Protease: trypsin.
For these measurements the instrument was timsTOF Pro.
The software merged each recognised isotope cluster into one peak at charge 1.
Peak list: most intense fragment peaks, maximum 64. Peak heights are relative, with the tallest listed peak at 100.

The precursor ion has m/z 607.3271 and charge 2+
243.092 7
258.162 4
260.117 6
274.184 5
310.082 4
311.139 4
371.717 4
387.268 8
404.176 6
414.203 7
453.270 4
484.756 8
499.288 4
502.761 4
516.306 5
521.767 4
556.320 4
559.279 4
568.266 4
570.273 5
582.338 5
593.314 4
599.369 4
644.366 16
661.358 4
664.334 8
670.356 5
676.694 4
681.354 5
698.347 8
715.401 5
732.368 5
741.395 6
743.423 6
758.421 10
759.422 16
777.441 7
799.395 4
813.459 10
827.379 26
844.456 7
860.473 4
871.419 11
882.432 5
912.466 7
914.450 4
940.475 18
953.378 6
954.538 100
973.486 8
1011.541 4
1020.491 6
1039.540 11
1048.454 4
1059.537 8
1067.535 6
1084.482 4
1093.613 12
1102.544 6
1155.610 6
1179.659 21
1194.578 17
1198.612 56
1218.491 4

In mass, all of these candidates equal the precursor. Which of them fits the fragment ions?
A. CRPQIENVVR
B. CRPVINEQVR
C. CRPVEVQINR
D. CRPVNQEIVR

D.

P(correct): 0.99
What each peak is:
274.184  y2
387.268  y3
516.306  y4
644.366  y5
758.421  y6
954.538  y8
260.117  b2
570.273  b5
698.347  b6
827.379  b7
414.203  b7(2+)
940.475  b8
1039.540  b9
499.288  y4-NH3
741.395  y6-NH3
1093.613  y9-NH3
243.092  b2-NH3
912.466  a8
1011.541  a9
681.354  int(PVNQEI)